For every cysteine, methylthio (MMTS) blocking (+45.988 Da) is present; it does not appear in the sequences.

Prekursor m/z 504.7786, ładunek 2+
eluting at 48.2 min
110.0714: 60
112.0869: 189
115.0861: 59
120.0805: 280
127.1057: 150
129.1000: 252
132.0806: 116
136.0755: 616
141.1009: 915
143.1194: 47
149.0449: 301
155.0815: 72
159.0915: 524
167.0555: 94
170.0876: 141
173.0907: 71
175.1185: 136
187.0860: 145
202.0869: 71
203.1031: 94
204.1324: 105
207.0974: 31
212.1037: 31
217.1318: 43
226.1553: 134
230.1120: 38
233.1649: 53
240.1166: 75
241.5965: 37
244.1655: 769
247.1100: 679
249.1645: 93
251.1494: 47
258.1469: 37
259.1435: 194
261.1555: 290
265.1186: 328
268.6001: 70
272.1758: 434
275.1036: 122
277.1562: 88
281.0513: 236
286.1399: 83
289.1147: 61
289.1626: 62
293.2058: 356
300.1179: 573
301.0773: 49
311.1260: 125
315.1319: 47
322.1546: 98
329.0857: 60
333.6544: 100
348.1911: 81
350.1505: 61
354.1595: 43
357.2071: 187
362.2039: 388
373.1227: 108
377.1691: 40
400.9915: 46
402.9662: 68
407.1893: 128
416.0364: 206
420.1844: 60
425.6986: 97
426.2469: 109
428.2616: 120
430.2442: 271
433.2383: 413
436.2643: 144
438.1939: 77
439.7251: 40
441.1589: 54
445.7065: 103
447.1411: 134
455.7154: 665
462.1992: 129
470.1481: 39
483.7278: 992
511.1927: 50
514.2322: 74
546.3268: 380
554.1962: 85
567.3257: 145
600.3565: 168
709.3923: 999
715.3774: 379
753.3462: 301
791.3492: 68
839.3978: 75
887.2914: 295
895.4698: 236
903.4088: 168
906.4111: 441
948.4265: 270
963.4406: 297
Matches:
1. IWYLATGGK: firm
Calculated monoisotopic mass: 1007.5440 Da
Cleavages seen: 7 of 8
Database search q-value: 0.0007
Ions assigned:
204.13  y2
261.16  y3
362.20  y4
433.24  y5
546.33  y6
709.39  y7
895.47  y8
173.09  y4-17^2
439.73  y8-17^2
272.18  a2
212.10  internal ATG-18
230.11  internal ATG
348.19  internal YLA
136.08  Imm-Y
159.09  Imm-W

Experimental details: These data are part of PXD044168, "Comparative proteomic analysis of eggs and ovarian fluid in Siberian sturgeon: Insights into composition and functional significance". The analysed material came from Acipenser baerii. Digested with trypsin. Run on Orbitrap Exploris 480.